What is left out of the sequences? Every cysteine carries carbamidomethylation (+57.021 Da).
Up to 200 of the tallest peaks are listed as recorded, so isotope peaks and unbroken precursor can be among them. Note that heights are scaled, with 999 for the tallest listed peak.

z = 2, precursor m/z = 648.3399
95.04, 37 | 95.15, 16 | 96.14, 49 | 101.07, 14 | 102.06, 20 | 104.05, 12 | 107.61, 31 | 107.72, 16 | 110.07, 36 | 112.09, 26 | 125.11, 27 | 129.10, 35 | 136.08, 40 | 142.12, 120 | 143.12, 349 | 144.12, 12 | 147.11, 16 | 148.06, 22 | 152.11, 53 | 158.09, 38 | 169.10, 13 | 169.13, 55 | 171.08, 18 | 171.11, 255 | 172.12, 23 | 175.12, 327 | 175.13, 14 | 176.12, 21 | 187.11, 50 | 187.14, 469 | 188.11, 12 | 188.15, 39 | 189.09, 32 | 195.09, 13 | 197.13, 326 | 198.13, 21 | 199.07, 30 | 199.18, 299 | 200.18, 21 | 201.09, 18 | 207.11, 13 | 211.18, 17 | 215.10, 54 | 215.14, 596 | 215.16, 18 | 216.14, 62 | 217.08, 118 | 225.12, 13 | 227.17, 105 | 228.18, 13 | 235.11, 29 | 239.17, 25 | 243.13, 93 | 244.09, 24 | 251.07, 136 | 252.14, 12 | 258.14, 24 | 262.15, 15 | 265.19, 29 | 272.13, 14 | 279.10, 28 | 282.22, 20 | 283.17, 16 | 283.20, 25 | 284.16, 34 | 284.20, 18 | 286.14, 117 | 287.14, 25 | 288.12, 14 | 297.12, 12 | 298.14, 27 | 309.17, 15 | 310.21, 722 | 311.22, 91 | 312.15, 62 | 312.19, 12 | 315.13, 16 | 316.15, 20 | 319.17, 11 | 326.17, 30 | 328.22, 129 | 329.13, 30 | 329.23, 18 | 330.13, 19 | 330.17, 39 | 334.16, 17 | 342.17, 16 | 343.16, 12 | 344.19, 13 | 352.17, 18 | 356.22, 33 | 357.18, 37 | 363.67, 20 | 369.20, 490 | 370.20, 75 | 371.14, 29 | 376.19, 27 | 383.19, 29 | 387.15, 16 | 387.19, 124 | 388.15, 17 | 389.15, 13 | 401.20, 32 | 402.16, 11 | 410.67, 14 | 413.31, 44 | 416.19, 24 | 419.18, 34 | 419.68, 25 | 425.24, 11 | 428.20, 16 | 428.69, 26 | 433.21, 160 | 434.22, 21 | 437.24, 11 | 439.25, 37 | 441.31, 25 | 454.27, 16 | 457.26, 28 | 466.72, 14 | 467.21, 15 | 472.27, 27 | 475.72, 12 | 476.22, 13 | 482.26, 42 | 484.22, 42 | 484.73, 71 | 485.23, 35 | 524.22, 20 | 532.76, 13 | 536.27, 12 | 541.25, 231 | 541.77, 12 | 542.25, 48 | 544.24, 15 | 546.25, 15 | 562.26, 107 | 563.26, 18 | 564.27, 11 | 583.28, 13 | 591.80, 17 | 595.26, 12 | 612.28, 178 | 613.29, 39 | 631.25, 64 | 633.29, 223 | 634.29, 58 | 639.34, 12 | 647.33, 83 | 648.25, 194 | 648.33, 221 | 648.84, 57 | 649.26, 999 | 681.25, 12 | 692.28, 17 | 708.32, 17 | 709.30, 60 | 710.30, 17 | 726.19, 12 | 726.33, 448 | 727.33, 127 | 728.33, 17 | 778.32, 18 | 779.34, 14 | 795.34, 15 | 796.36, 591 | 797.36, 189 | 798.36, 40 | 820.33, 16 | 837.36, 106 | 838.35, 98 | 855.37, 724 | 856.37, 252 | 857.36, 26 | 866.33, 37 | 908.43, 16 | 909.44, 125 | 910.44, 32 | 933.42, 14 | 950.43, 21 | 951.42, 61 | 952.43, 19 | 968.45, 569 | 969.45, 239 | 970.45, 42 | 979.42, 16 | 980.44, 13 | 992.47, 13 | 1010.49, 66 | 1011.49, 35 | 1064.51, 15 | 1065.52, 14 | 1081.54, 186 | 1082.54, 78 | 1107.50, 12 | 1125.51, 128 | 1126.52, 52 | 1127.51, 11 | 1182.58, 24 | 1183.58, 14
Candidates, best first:
* LTIIENAGDGHR (prob. 99%)
Mods: none | Molecular formula: C54H90N18O19 | Theoretical neutral mass: 1294.6630 Da | Precursor mass error: +1.8 ppm | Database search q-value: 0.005 | Observed mass: 1294.665 Da | Order taken from the database: D9-H11
Matched peaks: 102.06 imm(E), 110.07 imm(H), 112.09 imm(R-NH3), 158.09 y1-NH3, 175.12 y1, 176.12 y1 13C, 187.14 a2, 188.15 a2 13C, 195.09 int GH, 197.13 b2-H2O, 198.13 b2-H2O 13C, 199.18 int II-CO, 200.18 int II-CO 13C, 215.14 b2, 216.14 b2 13C, 225.12 int IE-H2O, 227.17 int II, 228.18 int II 13C, 243.13 int IE, 244.09 int EN, 297.12 int ENA-H2O, 310.21 b3-H2O, 311.22 b3-H2O 13C, 315.13 int ENA, 328.22 b3, 329.23 b3 13C, 352.17 y3-NH3, 356.22 int IIE, 357.18 int IEN, 363.67 y7²⁺, 413.31 a4, 419.18 y8-H2O²⁺, 441.31 b4, 457.26 int TIIE, 475.72 y9-H2O²⁺, 476.22 y9-NH3²⁺, 484.22 y4, 484.73 y9²⁺, 485.23 y9²⁺ 13C, 524.22 y5-NH3, 532.76 y10-NH3²⁺, 541.25 y5, 542.25 y5 13C, 583.28 y11-NH3²⁺, 591.80 y11²⁺, 595.26 y6-NH3, 612.28 y6, 613.29 y6 13C, 639.34 precursor-H2O²⁺, 648.33 precursor²⁺, 648.84 precursor²⁺ 13C, 708.32 y7-H2O, 709.30 y7-NH3, 710.30 y7-NH3 13C, 726.33 y7, 727.33 y7 13C, 728.33 y7 13C2, 837.36 y8-H2O, 838.35 y8-NH3, 855.37 y8, 856.37 y8 13C, 950.43 y9-H2O, 951.42 y9-NH3, 952.43 y9-NH3 13C, 968.45 y9, 969.45 y9 13C, 970.45 y9 13C2, 1064.51 y10-NH3, 1065.52 y10-NH3 13C, 1081.54 y10, 1082.54 y10 13C, 1182.58 y11, 1183.58 y11 13C

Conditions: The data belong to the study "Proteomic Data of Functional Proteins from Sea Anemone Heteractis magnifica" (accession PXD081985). Sample conditions: organism: Heteractis magnifica; material: tentacle tissue. The proteins were cleaved with trypsin. The instrument in this experiment was Q Exactive; ions were fragmented by HCD.